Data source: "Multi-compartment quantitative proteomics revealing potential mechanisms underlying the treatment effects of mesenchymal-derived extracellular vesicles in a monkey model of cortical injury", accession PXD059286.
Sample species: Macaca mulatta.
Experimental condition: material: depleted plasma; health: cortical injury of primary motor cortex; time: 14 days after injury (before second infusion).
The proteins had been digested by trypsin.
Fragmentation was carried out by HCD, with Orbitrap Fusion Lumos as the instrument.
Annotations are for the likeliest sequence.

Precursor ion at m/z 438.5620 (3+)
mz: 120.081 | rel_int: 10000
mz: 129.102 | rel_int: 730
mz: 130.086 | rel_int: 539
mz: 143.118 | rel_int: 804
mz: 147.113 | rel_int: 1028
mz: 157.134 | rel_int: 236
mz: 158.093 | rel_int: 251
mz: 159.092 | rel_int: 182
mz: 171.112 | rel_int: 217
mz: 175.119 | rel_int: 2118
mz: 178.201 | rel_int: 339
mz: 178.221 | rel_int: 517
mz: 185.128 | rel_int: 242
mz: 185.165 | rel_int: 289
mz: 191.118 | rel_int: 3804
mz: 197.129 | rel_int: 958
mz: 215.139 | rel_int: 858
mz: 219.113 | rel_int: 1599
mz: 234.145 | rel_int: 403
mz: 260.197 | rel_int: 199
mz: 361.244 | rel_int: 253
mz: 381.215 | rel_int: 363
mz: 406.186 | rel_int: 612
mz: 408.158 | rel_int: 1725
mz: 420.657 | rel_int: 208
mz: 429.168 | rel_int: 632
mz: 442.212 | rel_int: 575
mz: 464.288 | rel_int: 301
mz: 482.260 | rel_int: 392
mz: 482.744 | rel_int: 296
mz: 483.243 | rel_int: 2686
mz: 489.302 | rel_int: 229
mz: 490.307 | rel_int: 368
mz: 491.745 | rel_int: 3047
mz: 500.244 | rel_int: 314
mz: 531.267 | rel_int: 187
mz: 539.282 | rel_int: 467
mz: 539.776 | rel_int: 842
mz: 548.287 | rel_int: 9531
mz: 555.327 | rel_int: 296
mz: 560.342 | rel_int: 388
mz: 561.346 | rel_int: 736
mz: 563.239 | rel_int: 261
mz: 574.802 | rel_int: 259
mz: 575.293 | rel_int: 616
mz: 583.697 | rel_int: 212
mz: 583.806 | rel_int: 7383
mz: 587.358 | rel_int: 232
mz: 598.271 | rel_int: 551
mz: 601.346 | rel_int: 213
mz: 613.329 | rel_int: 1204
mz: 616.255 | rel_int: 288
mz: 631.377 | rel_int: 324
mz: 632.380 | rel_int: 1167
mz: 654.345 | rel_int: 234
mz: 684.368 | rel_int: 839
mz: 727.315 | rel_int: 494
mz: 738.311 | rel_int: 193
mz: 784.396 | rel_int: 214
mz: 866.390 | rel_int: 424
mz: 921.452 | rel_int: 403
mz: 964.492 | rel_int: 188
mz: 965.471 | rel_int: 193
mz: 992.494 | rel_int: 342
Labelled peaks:
mz,ion
120.081,immonium F
548.287,y10++
583.806,y11++
191.118,a2
491.745,y9++
483.243,y5
175.119,y1
219.113,b2
539.776,y10-NH3++
575.293,y11-NH3++
442.212,y8++
598.271,y6
727.315,y7
539.282,y10-H2O++
866.390,y8-NH3
500.244,int(VRED)
482.744,y9-H2O++
574.802,y11-H2O++
158.093,y1-NH3
185.128,int(AL)
157.134,int(AL-CO)
Sequence: FALVREDGGGHR - almost certain
Calculated monoisotopic mass: 1312.6636 Da; Intensity explained: 69%; Bond coverage: 8 of 11; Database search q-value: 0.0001; Observed mass: 1312.664 Da; Order not fixed by the main ion series: G8-H11